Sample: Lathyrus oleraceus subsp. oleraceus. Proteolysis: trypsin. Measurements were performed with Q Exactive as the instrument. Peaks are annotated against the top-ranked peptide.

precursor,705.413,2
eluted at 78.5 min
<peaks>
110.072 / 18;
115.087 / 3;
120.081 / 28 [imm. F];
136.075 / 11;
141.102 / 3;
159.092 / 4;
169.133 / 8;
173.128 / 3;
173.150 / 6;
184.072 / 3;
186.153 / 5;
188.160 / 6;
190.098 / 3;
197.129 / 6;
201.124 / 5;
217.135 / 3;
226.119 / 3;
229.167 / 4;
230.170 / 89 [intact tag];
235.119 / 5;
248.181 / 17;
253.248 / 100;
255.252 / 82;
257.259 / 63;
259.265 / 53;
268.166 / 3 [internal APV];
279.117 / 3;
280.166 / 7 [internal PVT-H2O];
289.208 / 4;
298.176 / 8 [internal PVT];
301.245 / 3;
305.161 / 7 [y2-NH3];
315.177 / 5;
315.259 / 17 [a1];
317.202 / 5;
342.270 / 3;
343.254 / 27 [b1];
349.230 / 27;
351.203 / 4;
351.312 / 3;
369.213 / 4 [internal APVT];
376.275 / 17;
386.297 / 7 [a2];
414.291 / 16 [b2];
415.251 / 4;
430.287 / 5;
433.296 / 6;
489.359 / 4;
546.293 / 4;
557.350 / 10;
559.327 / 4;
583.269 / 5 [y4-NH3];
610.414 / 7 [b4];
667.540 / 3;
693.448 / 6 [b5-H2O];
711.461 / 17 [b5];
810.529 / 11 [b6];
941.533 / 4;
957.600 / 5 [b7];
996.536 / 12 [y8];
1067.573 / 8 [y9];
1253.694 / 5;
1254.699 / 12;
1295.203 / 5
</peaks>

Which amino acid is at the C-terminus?
R (arginine).

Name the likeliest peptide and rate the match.
1. [+229.1629]-LAPVTVFMFR	secure

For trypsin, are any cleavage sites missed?
No missed sites.

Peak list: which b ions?
b1, b2, b4, b5, b6 and b7.